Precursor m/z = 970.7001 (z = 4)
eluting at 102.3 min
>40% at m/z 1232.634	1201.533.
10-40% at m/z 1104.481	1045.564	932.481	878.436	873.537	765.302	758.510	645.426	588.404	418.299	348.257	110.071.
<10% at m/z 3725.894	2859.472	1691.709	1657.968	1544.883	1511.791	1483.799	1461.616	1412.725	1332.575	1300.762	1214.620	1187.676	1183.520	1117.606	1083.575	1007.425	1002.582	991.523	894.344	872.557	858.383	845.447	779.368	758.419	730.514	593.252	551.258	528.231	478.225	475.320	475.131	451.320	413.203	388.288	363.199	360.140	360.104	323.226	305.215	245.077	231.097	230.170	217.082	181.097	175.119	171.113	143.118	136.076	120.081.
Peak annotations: y1 = 175.119, y3 = 363.199, y4 = 478.225, y5 = 593.252, y7 = 765.302, y8 = 894.344, y9 = 1007.425, y10 = 1104.481, y11 = 1201.533, y12 = 1332.575, y13 = 1461.616, y15 = 1691.709, b1 = 418.299, b2 = 475.320, b3 = 588.404, b4 = 645.426, b5 = 758.510, b6 = 873.537, b7 = 1002.582, b8 = 1117.606, b9 = 1232.634, y11-H2O = 1183.520, b9-H2O = 1214.620, b11-H2O = 1412.725, b12-H2O = 1511.791, a5 = 730.514, int GL-CO = 143.118, int GL = 171.113, int DT = 217.082, int TE = 231.097, int DE = 245.077, int DED = 360.104, int TEE = 360.140, int DPTV = 413.203, int DEDD = 475.131, int PTVDD = 528.231, tag ion = 305.215
Peptide candidates: {"[TMTpro]-LGLGIDEDDPTVDDTSAAVTEEMPPLEGDDDTSR": "99%"}
Mods: a TMTpro tag on the N-terminus; Calculated monoisotopic mass: 3878.7700 Da; Mass error: +0.3 ppm; Explained intensity: 72%; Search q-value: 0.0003; Precursor neutral mass: 3878.771 Da; Order not fixed by the main ion series: P10-V19, T20-E21, G28-D29, T32-S33

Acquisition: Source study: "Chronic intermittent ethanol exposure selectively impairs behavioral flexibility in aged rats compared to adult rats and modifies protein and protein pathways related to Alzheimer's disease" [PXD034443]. The biological source of the sample is Rattus norvegicus. The sample: material: hippocampus; time: young adult (8 weeks old at start); tmt mix: ethanol gavage and water gavage rats; fraction: 5. Digestion: trypsin. Measured on Q Exactive HF.